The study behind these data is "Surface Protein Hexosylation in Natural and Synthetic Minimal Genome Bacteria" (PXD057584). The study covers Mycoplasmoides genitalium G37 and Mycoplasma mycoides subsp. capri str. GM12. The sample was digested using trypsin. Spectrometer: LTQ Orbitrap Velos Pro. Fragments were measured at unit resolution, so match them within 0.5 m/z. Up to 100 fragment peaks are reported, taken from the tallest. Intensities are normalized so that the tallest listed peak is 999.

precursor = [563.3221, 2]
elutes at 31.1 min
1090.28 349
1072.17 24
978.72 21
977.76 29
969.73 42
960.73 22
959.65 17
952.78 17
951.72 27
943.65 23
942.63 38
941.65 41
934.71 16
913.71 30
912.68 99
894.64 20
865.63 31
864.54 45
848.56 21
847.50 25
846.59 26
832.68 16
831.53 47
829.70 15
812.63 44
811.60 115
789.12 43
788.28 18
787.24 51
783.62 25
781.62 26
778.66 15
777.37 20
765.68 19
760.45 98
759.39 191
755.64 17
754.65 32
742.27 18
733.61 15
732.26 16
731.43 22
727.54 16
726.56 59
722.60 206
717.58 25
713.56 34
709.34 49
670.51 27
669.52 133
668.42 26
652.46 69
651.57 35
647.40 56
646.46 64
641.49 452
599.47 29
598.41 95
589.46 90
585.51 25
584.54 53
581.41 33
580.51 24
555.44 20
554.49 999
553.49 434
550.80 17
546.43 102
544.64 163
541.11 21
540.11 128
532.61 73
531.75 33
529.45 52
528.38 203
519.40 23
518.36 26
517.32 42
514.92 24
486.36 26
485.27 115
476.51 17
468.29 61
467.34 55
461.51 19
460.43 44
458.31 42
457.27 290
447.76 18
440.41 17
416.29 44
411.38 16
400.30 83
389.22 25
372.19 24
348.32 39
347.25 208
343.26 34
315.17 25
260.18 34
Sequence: (cam)-VGTGIIAGGPAR
Probability correct: 0.75
Other contenders: none
Fragment matches:
343.26,y3
400.30,y4
528.38,y6
641.49,y7
811.60,y9
912.68,y10
969.73,y11
315.17,b3
372.19,b4
485.27,b5
598.41,b6
669.52,b7
726.56,b8
783.62,b9
894.64,y10-H2O
467.34,b5-H2O
580.51,b6-H2O
651.57,b7-H2O
457.27,y5 or a5
554.49,precursor-H2O^2
486.36,b5 13C
529.45,y6 13C
599.47,b6 13C
670.51,b7 13C
727.54,b8 13C
812.63,y9 13C
913.71,y10 13C